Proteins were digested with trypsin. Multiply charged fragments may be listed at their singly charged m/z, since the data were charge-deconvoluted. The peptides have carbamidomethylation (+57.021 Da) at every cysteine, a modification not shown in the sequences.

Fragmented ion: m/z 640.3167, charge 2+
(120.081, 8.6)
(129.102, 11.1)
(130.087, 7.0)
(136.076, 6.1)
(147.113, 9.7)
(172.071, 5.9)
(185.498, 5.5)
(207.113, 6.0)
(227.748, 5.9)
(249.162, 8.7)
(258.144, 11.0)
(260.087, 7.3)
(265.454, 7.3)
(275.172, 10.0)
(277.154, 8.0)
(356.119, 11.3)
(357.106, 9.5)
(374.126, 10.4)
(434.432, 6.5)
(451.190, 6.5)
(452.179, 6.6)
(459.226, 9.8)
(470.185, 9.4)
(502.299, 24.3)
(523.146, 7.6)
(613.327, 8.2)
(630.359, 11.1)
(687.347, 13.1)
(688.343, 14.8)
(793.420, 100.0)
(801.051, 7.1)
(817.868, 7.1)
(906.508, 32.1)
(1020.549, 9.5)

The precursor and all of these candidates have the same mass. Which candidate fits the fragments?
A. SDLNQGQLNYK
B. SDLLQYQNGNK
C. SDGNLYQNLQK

C = SDGNLYQNLQK.

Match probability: 0.99
Fragment annotation: 129.102 is y1-H2O; 130.087 is y1-NH3; 136.076 is imm. Y; 147.113 is y1; 172.071 is internal GN; 249.162 is internal LY-CO; 258.144 is y2-NH3; 260.087 is b3; 275.172 is y2; 277.154 is internal LY; 356.119 is b4-H2O; 357.106 is b4-NH3; 470.185 is b5-NH3; 502.299 is y4; 613.327 is y5-NH3; 630.359 is y5; 793.420 is y6; 906.508 is y7; 1020.549 is y8